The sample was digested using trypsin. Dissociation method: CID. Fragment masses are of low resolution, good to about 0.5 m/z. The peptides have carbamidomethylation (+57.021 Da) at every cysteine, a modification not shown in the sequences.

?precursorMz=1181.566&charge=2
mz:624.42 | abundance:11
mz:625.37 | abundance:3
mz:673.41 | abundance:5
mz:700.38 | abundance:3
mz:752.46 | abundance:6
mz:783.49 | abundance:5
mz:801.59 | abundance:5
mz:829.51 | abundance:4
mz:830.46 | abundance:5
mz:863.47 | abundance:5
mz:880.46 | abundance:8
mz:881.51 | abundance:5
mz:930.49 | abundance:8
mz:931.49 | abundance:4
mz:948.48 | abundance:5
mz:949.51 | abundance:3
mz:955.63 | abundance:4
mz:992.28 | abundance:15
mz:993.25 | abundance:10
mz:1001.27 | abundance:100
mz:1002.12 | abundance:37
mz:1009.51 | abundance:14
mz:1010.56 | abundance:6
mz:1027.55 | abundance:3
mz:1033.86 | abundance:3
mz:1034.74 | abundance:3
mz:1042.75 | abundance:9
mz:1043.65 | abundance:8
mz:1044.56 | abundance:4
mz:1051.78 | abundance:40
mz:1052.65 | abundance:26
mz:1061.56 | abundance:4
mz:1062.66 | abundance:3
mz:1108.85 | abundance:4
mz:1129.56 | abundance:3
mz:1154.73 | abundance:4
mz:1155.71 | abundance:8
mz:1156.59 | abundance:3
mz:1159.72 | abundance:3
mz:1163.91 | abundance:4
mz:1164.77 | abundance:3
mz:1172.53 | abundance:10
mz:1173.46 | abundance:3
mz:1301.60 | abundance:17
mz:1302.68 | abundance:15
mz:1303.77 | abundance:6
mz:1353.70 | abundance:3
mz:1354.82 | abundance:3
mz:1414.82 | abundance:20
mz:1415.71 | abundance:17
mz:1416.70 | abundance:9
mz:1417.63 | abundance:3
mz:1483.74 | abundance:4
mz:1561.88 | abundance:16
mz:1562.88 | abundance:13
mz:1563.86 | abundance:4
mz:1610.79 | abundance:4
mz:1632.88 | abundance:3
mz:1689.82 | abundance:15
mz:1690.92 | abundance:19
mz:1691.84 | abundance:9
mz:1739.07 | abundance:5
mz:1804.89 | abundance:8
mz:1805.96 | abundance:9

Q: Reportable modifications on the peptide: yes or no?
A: No, nothing to report.

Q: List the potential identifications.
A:
1. FITPVDGAFLEYEQQSENFK 0.99

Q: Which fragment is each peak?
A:
1001.27: y17++
1051.78: y18++
1414.82: y11
1690.92: y14 iso1
1301.60: y10
1415.71: y11 iso1
1561.88: y12
1302.68: y10 iso1
1689.82: y14
1009.51: y8
1562.88: y12 iso1
624.42: y5
1172.53: y9
1042.75: y18-H2O++
1805.96: y15 iso1
880.46: y7
1804.89: y15
930.49: b9-H2O
1010.56: y8 iso1
752.46: y6
881.51: y7 iso1
948.48: b9
863.47: y7-NH3
783.49: b8-H2O
801.59: b8
673.41: b6
1061.56: b10
1610.79: b14
1173.46: y9 iso1
625.37: y5 iso1
949.51: b9 iso1
1062.66: b10 iso1
1353.70: b12
1632.88: y13

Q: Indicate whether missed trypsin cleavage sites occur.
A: No, none.